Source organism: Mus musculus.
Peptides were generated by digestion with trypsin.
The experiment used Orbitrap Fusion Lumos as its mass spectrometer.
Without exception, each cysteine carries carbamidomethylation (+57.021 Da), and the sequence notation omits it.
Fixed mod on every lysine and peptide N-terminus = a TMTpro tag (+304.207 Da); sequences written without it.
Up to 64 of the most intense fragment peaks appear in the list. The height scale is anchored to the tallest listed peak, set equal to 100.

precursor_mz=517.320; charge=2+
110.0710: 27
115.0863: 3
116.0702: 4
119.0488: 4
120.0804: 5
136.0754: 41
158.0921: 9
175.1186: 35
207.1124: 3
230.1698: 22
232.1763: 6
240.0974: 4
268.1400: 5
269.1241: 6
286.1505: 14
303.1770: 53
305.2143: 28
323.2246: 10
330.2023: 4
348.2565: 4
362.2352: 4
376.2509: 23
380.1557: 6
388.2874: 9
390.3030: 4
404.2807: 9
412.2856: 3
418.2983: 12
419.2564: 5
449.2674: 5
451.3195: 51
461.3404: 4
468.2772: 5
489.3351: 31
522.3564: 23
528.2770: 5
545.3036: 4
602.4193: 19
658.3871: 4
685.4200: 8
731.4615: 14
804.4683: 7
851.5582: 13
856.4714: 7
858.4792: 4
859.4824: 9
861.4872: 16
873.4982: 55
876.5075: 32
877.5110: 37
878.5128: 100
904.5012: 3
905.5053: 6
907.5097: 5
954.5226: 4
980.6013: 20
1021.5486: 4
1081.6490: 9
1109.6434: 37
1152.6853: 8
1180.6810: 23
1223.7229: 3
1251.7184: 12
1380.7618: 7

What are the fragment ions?
175.1186 [y1 +R] | 303.1770 [y3 +AG] | 545.3036 [y5 +LE] | 418.2983 [b1 +L] | 489.3351 [b2 +A] | 602.4193 [b3 +L] | 731.4615 [b4 +E] | 158.0921 [y1-NH3] | 286.1505 [y3-NH3] | 528.2770 [y5-NH3] | 390.3030 [a1] | 461.3404 [a2] | 305.2143 [whole tag]

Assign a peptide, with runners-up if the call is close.
LALEAGR (probable)

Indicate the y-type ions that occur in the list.
y1, y3 and y5.

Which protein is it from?
Lebercilin (Lca5, Q80ST9), residues 434 to 440.